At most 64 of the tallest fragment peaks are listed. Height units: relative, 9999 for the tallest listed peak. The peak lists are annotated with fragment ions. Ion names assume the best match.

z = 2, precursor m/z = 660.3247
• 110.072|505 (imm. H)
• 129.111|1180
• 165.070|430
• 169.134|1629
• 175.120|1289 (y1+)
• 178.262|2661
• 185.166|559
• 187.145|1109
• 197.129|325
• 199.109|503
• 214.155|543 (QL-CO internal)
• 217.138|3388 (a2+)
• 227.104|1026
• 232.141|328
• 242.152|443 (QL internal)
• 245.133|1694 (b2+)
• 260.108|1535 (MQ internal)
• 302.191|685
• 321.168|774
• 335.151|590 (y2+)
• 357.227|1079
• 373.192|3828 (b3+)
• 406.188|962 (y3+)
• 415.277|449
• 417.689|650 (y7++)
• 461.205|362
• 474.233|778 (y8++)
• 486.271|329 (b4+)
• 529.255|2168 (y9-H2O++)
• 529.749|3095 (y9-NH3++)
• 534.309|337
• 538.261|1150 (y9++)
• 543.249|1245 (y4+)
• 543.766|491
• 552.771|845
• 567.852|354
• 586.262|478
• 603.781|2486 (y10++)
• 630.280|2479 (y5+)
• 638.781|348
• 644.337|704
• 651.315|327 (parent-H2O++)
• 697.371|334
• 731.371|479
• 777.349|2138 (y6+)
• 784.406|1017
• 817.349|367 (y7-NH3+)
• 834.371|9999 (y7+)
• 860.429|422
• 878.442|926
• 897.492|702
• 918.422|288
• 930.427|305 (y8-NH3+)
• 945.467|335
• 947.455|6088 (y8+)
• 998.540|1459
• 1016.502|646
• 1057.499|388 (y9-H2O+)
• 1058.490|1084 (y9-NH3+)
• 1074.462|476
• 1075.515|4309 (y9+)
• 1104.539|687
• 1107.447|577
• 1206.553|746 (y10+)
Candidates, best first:
1. IMQLGFSHAC[Carbamidomethyl]R (confidence 0.99)
Chemical formula: C56H90N18O15S2; Calculated mass: 1318.6274 Da; Share of listed intensity explained: 69%; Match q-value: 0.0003; Protein's organism: Rhizobium etli; Order taken from the database: none

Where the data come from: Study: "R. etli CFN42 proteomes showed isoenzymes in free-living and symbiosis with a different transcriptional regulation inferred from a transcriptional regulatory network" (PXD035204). Organism(s): Rhizobium etli CFN 42. The sample: strain: CFN42; material: bacteroids from root nodules; setting: symbiosis with Phaseolus vulgaris; time: 18 days post-inoculation. Digestion was done with trypsin. Peptides were fragmented with HCD and the spectra were recorded on LTQ.